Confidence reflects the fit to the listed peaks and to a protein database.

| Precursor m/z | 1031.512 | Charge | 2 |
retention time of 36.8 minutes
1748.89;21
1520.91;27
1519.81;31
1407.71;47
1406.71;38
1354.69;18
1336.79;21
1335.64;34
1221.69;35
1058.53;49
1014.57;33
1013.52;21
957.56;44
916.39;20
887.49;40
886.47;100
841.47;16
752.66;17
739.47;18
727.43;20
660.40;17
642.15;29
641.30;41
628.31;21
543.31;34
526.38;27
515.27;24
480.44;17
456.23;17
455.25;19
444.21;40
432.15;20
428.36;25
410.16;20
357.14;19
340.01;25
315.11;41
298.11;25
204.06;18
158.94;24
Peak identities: 298.11: b_2-NH3, 315.11: b_2, 432.15: y_4, 444.21: b_3, 515.27: a_4, 526.38: b_4-NH3, 543.31: b_4, 628.31: a_5, 660.40: y_6, 727.43: b_6, 841.47: b_7, 886.47: y_8, 887.49: y_8 M+1, 957.56: y_9, 1058.53: y_10, 1221.69: y_11, 1335.64: y_12, 1336.79: y_12 M+1, 1406.71: y_13, 1519.81: y_14, 1520.91: y_14 M+1
Candidate: WQEVLANYTAPELDADVK
Probability correct: 0.99
Chemical formula: C93H140N22O31
Monoisotopic mass: 2061.0055 Da
Backbone bonds with an ion: 11 of 17
Stretches of unproven order: W1-Q2, P11-E12, L13-D14, A15-K18

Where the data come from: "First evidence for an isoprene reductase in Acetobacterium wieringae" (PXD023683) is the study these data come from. The sample: organism: enrichment culture (Acetobacterium wieringae and Comamonas sp.); material: cells; medium: H2/bicarbonate minimal medium; treatment: no isoprene; time: 10 days. Digestion: trypsin. MS instrument: Orbitrap Fusion Lumos | fragmentation: HCD. MS2 resolution: low (0.5 m/z tolerance).